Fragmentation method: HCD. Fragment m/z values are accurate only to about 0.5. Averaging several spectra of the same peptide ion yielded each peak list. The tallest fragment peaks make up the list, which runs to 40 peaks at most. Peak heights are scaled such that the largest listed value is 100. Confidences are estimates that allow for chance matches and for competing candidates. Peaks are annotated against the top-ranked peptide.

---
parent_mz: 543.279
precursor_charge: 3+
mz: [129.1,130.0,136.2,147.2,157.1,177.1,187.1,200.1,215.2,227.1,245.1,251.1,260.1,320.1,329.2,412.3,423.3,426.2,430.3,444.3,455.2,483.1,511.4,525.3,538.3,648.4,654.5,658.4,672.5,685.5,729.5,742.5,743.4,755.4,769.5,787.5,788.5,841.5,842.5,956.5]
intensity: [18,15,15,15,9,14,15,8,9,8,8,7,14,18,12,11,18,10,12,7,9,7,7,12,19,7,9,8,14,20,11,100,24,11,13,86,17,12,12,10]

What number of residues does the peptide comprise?
14 amino acid residues.

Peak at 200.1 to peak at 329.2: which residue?
A residue mass of 129.0, that of glutamate (E), matches the observed gap of 129.1.

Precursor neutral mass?
1626.815 Da, the result of (m/z minus 1.00728) times 3.

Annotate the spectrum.
129.1 y_1-H2O; 136.2 imm. Y; 147.2 y_1; 200.1 b_2; 260.1 y_2; 329.2 b_3; 412.3 b_4-H2O or y_7-H2O++; 423.3 y_3; 430.3 b_4; 525.3 b_5-H2O; 538.3 y_4; 672.5 b_6; 685.5 y_5; 742.5 y_6; 743.4 y_6 13C; 787.5 b_7; 788.5 b_7 13C; 841.5 y_7; 956.5 y_8

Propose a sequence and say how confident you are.
- KAETLEDVGFDYLK - 0.99

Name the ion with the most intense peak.
The ion at m/z 742.5 is y_6, corresponding to the last 6 residues (GFDYLK), charge 1+.

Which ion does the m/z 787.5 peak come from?
m/z: 787.5 | Ion: b_7 | Description: the first 7 residues (KAETLED), charge 1+

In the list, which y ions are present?
y1, y2, y3, y4, y5, y6, y7 and y8.